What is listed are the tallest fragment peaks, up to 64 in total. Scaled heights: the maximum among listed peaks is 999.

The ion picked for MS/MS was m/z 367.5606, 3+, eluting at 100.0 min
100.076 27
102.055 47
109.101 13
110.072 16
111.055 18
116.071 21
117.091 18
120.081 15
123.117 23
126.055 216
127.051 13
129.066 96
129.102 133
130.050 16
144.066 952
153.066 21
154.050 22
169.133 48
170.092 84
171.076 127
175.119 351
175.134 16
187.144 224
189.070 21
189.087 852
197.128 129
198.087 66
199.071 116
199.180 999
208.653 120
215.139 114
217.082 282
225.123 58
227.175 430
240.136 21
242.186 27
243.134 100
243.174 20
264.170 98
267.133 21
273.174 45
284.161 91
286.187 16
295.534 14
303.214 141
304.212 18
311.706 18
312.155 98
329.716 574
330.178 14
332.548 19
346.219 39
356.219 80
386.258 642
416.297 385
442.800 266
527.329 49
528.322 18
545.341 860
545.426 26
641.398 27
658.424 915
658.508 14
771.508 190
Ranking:
  EISLLKELR - 70%
  EISLLEKLR - 30%
Measured neutral mass: 1099.660 Da
Peak identities (first sequence):
y5	658.42
y4	545.34
y6^2	386.26
y5^2	329.72
y1	175.12
y6	771.51
a2	215.14
b2	243.13
y4-H2O^2	264.17
b3-H2O	312.16
b2-H2O	225.12
y4-H2O	527.33
a1	102.06
y4^2	273.17
y5-NH3	641.40

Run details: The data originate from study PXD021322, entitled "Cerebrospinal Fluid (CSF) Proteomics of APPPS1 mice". Species: Mus musculus. Sample conditions: material: cerebrospinal fluid; time: adult. Protein cleavage by trypsin. Instrument used: Q Exactive. Fragmentation used: HCD.